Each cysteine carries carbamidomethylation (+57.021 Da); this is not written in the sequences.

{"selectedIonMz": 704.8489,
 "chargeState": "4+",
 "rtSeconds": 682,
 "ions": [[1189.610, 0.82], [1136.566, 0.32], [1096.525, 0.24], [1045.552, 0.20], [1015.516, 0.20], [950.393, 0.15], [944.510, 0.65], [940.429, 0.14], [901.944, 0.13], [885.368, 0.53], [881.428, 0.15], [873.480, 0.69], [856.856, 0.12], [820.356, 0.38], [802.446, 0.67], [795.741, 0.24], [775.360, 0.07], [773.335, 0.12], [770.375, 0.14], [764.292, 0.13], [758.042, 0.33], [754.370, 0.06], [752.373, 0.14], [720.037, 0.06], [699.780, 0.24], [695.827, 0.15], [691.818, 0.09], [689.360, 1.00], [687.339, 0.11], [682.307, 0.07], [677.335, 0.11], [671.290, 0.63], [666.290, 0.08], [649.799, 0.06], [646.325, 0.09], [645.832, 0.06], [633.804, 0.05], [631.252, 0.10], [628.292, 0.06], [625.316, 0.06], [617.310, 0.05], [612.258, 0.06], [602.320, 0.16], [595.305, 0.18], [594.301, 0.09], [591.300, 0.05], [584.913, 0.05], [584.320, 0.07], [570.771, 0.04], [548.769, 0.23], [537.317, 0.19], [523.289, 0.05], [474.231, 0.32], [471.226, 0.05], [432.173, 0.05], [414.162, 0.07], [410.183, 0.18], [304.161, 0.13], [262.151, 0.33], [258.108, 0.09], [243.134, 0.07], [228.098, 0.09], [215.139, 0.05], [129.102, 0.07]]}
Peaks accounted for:
262.151  y2
474.231  y4
602.320  y5
689.360  y6
802.446  y7
873.480  y8
944.510  y9
1045.552  y10
523.289  y10++
1189.610  y12
595.305  y12++
645.832  y13++
1136.566  y22++
758.042  y22+++
795.741  y23+++
432.173  b5
881.428  b27+++
584.320  y5-H2O
228.098  b3-H2O
414.162  b5-H2O
215.139  internal EI-CO
243.134  internal EI
258.108  internal AGE
Assignment: SSAGEIDQARPGQQTTGSTAAISKPDSR 90%
Modifications: none; Chemical formula: C113H190N38O46; Monoisotopic mass: 2815.3696 Da; Backbone bonds with an ion: 13 of 27; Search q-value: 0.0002; Order taken from the database: S1-E5, D7-T15, G17-S18, P25-D26

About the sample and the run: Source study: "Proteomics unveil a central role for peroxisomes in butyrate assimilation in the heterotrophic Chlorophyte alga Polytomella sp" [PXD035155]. The biological material was derived from Polytomella sp. SAG 198.80. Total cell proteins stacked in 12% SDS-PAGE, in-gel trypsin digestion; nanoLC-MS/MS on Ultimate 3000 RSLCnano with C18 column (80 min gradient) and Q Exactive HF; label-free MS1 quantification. The sample: strain: SAG 198.80; material: cells; medium: HAP medium with acetate (1 gC/L); time: exponential growth phase. Protease: trypsin. MS/MS acquired on Q Exactive HF.